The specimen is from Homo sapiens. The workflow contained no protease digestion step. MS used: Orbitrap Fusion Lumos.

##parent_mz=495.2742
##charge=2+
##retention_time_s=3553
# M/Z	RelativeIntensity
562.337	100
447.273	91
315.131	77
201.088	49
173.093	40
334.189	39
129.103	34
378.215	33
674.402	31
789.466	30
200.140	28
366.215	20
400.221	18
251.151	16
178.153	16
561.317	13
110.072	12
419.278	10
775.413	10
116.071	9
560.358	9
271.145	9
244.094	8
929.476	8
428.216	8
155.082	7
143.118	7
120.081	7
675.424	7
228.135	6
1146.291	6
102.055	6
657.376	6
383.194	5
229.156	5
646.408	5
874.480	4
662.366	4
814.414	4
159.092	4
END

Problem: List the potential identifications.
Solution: AENIPVHLP [very strong, 99%]

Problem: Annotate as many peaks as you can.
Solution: y1+ at 116.071, y2+ at 229.156, y3+ at 366.215, y5+ at 562.337, y6+ at 675.424, y7+ at 789.466, b2+ at 201.088, b3+ at 315.131, b4+ at 428.216, b8+ at 874.480, y4-H2O+ at 447.273, a2+ at 173.093, a4+ at 400.221, int NI-CO at 200.140, int NI at 228.135, int EN at 244.094, int HL at 251.151, int PVH at 334.189, immonium E at 102.055, immonium H at 110.072

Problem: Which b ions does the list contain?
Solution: b2, b3, b4 and b8.